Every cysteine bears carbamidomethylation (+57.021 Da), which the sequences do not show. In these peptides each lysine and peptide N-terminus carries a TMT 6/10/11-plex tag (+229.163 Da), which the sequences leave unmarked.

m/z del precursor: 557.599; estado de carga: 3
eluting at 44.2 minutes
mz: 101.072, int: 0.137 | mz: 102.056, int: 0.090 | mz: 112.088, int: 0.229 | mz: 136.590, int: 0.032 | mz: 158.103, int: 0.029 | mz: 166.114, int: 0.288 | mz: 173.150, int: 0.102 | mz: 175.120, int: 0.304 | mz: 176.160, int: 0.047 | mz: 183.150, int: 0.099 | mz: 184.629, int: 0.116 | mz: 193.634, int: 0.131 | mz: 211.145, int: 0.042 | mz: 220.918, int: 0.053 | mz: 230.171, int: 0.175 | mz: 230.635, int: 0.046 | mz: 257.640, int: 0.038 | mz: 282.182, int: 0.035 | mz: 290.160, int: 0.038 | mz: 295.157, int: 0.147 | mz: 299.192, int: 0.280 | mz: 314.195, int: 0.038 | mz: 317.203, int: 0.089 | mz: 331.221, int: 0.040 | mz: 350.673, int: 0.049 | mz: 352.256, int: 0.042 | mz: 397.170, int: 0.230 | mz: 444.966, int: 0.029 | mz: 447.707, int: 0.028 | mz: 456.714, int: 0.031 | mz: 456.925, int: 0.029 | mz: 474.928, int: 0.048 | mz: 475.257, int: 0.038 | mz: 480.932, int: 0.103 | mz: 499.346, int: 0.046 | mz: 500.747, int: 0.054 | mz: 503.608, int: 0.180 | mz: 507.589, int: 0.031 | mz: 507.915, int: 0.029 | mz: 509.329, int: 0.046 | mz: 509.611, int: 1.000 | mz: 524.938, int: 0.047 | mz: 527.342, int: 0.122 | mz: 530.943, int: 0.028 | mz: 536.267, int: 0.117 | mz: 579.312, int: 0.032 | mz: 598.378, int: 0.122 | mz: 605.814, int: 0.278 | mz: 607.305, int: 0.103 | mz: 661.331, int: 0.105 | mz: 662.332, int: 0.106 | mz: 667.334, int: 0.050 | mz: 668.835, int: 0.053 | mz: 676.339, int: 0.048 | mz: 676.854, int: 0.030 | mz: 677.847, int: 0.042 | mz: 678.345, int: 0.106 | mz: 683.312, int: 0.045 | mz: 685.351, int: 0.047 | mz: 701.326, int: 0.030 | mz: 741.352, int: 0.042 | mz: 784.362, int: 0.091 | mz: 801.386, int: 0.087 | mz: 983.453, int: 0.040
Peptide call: S(ph)PLAQM(ox)EEERR - 99%
Modifications: phosphorylation on S1 and oxidation on M6 | Formula: C62[13C]4H113N19[15N]O26PS | Monoisotopic mass: 1669.7698 Da | Bonds covered: 7 of 10 | Protein match: Septin-7 (Septin7, O55131) | Species: Mus musculus | Measured neutral mass: 1669.775 Da | Residues the ladder does not order: P2-L3, Q5-E7
Fragment assignments:
Imm-Q	101.072
Imm-E	102.056
Imm-R-NH3	112.088
y2(2+)	166.114
y1	175.120
tag ion	230.171
y3(2+)	230.635
int(PLA)	282.182
y4(2+)	295.157
y2-NH3	314.195
y2	331.221
y5-H2O(2+)	350.673
b1	397.170
b3-H3PO4	509.329
precursor-H3PO4(3+)	524.938
precursor-CH4SO(3+)	536.267
a3	579.312
b3	607.305
b4	678.345
y5-NH3	701.326
y6-CH4SO	801.386

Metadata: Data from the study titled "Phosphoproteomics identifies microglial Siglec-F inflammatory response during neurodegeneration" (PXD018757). The sample comes from Mus musculus. Phosphoproteomics of mouse models of neurodegeneration (CK-p25, 5XFAD, Tau P301S) in hippocampus and cortex, compared with wild-type or control mice. TMT-multiplexed peptides were enriched for phosphotyrosine, MAPK/CDK substrate motifs or global phosphopeptides. The sample: method: TMT labelled, phosphopeptide enrichment, LC-MS/MS. Cleavage enzyme: trypsin. Fragmentation | HCD.